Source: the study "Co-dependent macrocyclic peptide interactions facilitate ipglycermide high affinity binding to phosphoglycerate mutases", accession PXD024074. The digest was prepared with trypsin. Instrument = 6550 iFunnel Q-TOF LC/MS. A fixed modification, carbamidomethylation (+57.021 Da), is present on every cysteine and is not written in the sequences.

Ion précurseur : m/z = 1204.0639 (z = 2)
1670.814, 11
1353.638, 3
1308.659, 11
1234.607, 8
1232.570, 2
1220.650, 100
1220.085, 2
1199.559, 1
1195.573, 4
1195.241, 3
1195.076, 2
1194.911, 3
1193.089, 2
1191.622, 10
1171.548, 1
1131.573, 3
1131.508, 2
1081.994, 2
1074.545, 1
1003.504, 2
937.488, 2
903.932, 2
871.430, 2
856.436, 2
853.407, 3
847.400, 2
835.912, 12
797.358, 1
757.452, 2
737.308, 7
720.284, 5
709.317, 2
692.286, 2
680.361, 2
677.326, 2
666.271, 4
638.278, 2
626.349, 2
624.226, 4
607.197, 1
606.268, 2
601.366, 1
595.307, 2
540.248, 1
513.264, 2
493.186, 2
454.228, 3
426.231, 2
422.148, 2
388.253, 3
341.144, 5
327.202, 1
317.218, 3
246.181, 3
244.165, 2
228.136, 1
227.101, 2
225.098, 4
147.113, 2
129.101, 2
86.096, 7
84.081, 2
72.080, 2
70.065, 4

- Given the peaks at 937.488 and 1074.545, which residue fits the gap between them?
  Measured gap 137.057 versus residue mass 137.059: a match to histidine (H).

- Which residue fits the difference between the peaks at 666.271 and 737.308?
  The gap equals 71.037 and corresponds to alanine (A), which has a residue mass of 71.037.

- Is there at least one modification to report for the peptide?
  The answer is no.

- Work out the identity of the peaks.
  {"147.11": "y(1)+", "246.18": "y(2)+", "317.22": "y(3)+", "388.25": "y(4)+", "680.36": "y(6)+", "937.49": "y(9)+", "1074.55": "y(10)+", "1131.57": "y(11)+", "1670.81": "y(16)+", "835.91": "y(16)++", "871.43": "y(17)++", "1081.99": "y(20)++", "666.27": "b(5)+", "737.31": "b(6)+", "129.10": "y(1)-H2O+", "720.28": "b(6)-NH3+", "638.28": "a(5)+", "709.32": "a(6)+", "422.15": "int(CNF)", "493.19": "int(CNFA)", "540.25": "int(PPDMV)", "70.07": "imm. P", "72.08": "imm. V", "84.08": "imm. K-NH3", "86.10": "imm. L/I"}

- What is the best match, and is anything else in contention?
  - IMCNFAPPDMVGHTGVYEAAVK, probability 99%

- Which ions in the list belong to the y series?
  y1, y2, y3, y4, y6, y9, y10, y11, y16, y17 and y20.

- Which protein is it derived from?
  2,3-bisphosphoglycerate-independent phosphoglycerate mutase (ipgm-1, G5EFZ1, Caenorhabditis elegans), residues 418 to 439; the same sequence is also encoded elsewhere (other genes: 2).

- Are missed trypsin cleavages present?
  No site was missed.

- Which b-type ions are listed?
  b5 and b6.